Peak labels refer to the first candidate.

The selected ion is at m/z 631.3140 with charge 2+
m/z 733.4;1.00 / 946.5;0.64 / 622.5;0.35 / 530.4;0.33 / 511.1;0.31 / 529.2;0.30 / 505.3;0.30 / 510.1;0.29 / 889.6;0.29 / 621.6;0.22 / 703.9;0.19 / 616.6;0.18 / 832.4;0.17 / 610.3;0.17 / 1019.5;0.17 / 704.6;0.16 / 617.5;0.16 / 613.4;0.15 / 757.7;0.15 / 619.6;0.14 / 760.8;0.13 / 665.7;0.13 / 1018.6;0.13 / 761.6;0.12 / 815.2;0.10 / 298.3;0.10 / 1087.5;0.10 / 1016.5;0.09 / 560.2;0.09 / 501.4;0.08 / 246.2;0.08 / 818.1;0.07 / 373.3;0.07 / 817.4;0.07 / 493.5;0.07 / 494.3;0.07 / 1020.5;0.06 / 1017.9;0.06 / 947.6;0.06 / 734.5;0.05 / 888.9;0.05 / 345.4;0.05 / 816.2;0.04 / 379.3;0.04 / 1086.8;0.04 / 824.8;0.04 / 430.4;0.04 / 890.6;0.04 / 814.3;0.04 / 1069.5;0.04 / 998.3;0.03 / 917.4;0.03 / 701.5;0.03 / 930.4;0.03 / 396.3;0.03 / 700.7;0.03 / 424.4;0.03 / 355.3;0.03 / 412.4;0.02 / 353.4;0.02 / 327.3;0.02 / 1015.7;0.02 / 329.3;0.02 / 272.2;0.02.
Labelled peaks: 246.2 y2 | 505.3 y4 | 733.4 y6 | 832.4 y7 | 889.6 y8 | 946.5 y9 | 530.4 y10++ | 373.3 b4 | 529.2 b6 | 917.4 b9 | 1016.5 b10 | 1087.5 b11 | 327.3 y3-H2O | 298.3 b3-H2O | 355.3 b4-H2O | 610.3 b7-H2O | 1069.5 b11-H2O | 622.5 precursor-H2O++ | 734.5 y6 M+1 | 890.6 y8 M+1 | 947.6 y9 M+1
Putative peptide: DSIGGVVEC(cam)VAR, 0.99
Modified residues: carbamidomethylation on C9
Precursor mass error: +0.2 ppm
Explained intensity: 52%
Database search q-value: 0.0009
Precursor neutral mass: 1260.613 Da
Stretches of unproven order: D1-S2, V7-E8

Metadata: Species listed for the study: Synechococcus sp. and Picosynechococcus sp. PCC 7002. Experimental condition: strain: PCC 7002; material: cells; medium: A+ medium, 37 °C, continuous light; treatment: biotin-phenol 2.5 mM 30 min then H2O2 10 mM 1 min (APEX2 labelling); extract: streptavidin enrichment of biotinylated proteins, on-bead trypsin digest. For digestion, trypsin was used. The data come from Q Exactive HF-X. MS2 resolution: low (0.5 m/z tolerance).